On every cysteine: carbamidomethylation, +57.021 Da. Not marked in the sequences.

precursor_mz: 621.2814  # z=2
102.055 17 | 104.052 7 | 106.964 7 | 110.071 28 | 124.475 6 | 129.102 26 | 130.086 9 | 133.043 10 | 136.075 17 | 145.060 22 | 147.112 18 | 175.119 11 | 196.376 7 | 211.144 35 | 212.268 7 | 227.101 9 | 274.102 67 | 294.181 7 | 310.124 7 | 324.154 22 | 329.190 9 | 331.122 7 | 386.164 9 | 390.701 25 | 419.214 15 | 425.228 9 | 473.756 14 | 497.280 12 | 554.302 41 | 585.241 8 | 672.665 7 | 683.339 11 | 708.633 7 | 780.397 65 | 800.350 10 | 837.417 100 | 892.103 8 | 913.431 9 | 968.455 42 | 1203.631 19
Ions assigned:
y1 +R	175.119
y3 +GP	329.190
y5 +PA	497.280
y6 +G	554.302
y7 +E	683.339
y8 +P	780.397
y8²⁺	390.701
y9 +G	837.417
y9²⁺	419.214
y10 +M	968.455
b2 +SG	145.060
b3 +E	274.102
internal PE	227.101
imm E	102.055
imm M	104.052
ID: SGEMGPEGPAGPR
Confidence in the match: 99%
PTMs: none | Chemical formula: C50H80N16O19S | Backbone bonds with an ion: 9 of 12 | Protein match: Collagen alpha-1(I) chain-like (LOC116294868, A0A6P8I0K1) | Position in protein: 702-714 | Observed mass: 1240.548 Da | Residues the ladder does not order: S1-G2, P9-A10, G11-P12

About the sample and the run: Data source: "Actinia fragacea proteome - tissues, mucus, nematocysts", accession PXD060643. Species: Actinia fragacea. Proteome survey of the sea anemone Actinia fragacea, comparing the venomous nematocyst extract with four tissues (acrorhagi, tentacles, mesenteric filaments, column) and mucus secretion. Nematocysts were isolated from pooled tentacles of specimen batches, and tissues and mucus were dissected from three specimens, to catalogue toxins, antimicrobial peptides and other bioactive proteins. The proteins underwent trypsin digestion. The instrument in this experiment was Q Exactive HF.